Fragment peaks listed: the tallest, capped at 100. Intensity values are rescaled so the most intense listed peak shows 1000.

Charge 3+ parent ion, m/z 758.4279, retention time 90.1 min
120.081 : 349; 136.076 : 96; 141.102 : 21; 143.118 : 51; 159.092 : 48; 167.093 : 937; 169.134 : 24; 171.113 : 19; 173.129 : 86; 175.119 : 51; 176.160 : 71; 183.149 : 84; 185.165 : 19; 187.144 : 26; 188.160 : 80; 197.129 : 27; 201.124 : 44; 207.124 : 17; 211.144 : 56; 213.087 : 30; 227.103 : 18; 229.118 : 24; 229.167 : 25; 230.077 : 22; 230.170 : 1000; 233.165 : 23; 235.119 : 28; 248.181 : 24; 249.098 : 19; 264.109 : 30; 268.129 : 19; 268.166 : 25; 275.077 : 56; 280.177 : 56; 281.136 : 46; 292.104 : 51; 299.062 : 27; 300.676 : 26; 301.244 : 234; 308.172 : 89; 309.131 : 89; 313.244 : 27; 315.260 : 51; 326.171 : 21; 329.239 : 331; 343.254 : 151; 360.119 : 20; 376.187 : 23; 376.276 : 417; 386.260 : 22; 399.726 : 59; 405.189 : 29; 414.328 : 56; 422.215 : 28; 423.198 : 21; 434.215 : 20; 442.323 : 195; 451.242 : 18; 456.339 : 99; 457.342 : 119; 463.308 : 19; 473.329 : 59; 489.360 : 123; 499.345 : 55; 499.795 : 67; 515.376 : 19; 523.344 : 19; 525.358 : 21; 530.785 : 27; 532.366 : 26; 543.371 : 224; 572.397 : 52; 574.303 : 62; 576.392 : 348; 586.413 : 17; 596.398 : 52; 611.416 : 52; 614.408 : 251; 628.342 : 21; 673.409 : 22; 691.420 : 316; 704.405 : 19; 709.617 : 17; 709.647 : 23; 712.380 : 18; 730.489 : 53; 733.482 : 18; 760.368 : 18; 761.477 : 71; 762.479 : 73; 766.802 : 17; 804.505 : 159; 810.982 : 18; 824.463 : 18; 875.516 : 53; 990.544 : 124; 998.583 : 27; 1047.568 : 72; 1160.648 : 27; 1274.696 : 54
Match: (tmt)-VITAFNDDLNHLDSLK(tmt) 90%
Modified residues: a TMT 6/10/11-plex tag on the N-terminus and a TMT 6/10/11-plex tag on K16
Elemental formula: C96[13C]8H167N23[15N]2O31
Precursor error: +6.6 ppm
Cleavages seen: 12 of 15
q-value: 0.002
Protein: Beta-globin (Hbbt1, A8DUL0)
Position in protein: 68-83
Stretches of unproven order: D8-H11
Fragment assignments: 376.276 -> y1 | 489.360 -> y2 | 576.392 -> y3 | 691.420 -> y4 | 804.505 -> y5 | 329.239 -> b1 | 442.323 -> b2 | 543.371 -> b3 | 614.408 -> b4 | 761.477 -> b5 | 875.516 -> b6 | 990.544 -> b7 | 673.409 -> y4-H2O | 525.358 -> b3-H2O | 596.398 -> b4-H2O | 301.244 -> a1 | 414.328 -> a2 | 515.376 -> a3 | 586.413 -> a4 | 733.482 -> a5 | 120.081 -> imm F | 230.170 -> cleaved tag

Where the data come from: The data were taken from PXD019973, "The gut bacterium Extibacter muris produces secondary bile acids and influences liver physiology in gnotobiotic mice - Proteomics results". This one is from Mus musculus. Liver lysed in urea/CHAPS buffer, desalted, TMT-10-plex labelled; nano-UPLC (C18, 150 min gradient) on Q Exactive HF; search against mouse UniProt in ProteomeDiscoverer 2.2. Recorded for this sample: material: liver. The protease here was trypsin. The instrument used was Q Exactive HF.